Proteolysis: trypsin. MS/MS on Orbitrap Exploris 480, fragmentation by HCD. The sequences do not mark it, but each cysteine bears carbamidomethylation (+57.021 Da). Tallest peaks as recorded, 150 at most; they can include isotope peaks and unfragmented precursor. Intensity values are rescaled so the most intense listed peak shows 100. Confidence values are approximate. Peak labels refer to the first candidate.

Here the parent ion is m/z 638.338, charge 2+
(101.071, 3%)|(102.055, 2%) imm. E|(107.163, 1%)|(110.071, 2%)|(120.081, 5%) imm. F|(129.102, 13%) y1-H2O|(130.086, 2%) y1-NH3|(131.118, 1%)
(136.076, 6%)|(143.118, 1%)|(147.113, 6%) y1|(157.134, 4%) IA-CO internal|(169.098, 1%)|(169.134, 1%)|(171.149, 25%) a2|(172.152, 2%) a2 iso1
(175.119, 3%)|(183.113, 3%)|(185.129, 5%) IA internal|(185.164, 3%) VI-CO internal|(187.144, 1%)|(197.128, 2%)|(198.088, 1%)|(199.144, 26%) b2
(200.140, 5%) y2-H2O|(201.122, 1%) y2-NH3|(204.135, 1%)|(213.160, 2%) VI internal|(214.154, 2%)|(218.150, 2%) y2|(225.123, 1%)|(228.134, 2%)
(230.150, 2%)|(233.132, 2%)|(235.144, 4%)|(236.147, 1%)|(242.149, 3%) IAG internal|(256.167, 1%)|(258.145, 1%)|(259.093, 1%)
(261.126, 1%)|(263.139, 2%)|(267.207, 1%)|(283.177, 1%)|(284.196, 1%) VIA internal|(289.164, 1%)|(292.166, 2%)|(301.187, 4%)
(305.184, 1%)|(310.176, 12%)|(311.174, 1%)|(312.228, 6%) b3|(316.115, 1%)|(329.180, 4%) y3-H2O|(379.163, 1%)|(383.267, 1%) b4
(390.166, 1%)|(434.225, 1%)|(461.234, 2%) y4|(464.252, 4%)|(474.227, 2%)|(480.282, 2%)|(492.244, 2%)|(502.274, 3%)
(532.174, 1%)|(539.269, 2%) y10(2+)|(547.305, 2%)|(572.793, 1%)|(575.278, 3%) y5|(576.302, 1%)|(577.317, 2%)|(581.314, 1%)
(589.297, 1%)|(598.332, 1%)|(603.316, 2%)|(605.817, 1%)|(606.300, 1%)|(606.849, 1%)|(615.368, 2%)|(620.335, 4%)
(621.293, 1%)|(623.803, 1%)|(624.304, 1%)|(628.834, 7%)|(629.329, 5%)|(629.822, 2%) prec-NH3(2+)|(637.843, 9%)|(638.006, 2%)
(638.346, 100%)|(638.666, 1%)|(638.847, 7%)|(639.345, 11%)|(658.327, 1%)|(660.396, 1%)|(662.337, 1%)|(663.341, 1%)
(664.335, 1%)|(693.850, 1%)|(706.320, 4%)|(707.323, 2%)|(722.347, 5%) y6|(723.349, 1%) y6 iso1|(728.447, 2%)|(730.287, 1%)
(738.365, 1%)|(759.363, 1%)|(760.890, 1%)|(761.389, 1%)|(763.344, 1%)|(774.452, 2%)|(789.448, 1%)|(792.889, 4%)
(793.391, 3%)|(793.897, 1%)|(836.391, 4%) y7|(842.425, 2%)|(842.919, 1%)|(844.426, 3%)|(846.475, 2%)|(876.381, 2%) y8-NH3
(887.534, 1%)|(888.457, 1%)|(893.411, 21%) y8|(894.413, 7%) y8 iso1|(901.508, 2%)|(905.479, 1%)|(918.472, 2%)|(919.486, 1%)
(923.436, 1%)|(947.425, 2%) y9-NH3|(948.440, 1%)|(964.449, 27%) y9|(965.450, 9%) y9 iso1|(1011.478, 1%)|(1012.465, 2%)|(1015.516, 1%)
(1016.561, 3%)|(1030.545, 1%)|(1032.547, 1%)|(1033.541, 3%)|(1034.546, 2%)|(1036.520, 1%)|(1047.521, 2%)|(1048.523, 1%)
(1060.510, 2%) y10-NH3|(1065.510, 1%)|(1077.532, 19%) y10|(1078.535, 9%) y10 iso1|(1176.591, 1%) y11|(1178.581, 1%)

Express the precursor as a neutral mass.
1274.661 Da, from (m/z − 1.00728) × 2.

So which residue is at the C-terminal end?
Residue: lysine (K).

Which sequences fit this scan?
VVIAGNFNNEAK
Confidence: 0.99

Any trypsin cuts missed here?
No.

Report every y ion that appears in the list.
y1, y2, y4, y5, y6, y7, y8, y9, y10 and y11.

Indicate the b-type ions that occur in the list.
b2, b3 and b4.